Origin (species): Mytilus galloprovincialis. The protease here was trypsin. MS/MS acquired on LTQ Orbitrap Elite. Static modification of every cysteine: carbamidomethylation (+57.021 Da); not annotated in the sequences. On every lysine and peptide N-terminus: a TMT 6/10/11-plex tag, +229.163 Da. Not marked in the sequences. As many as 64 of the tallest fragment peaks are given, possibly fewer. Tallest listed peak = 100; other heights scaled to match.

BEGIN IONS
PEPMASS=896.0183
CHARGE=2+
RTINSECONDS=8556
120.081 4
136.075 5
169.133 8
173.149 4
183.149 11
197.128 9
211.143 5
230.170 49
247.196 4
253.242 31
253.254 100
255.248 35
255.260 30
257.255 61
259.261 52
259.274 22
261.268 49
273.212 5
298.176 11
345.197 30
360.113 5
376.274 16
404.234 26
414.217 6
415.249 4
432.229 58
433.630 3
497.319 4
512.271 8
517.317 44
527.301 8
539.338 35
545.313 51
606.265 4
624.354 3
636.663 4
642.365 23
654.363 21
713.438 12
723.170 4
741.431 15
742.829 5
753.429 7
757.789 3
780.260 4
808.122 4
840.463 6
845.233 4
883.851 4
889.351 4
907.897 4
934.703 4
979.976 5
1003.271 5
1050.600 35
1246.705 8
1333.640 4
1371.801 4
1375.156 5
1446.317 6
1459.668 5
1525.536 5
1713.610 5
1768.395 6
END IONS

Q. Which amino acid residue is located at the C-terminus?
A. K (lysine).

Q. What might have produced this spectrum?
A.
1) DSLPVPLSVDYK (very strong, 99%)

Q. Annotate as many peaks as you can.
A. y1 = 376.27, y2 = 539.34, y3 = 654.36, y4 = 753.43, y5 = 840.46, y7 = 1050.60, b1 = 345.20, b2 = 432.23, b3 = 545.31, b4 = 642.37, b5 = 741.43, b2-H2O = 414.22, b3-H2O = 527.30, b4-H2O = 624.35, a2 = 404.23, a3 = 517.32, a5 = 713.44, int SLP = 298.18, int PLSVD = 512.27, imm Y = 136.08, intact tag = 230.17

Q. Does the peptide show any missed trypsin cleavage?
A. No missed cleavages.

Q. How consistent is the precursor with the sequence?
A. Calculation gives m/z 896.0188, hence an error of -0.6 ppm.